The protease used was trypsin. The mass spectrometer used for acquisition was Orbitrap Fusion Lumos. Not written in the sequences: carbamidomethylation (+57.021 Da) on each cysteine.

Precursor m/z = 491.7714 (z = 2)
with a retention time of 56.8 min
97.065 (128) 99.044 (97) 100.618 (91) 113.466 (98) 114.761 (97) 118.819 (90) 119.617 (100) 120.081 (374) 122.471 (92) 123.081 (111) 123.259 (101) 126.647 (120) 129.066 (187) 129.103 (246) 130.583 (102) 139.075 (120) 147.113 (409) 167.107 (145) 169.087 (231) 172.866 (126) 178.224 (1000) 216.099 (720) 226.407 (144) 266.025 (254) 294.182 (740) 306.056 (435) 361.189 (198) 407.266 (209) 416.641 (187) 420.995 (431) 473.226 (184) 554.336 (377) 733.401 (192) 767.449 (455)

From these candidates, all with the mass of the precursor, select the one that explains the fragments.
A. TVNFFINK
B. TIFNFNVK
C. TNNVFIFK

TNNVFIFK (C).

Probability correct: 99%
Peak annotations: {"120.081": "Imm-F", "129.103": "y1-H2O", "147.113": "y1", "216.099": "b2", "294.182": "y2", "361.189": "internal NVF", "407.266": "y3", "554.336": "y4", "767.449": "y6"}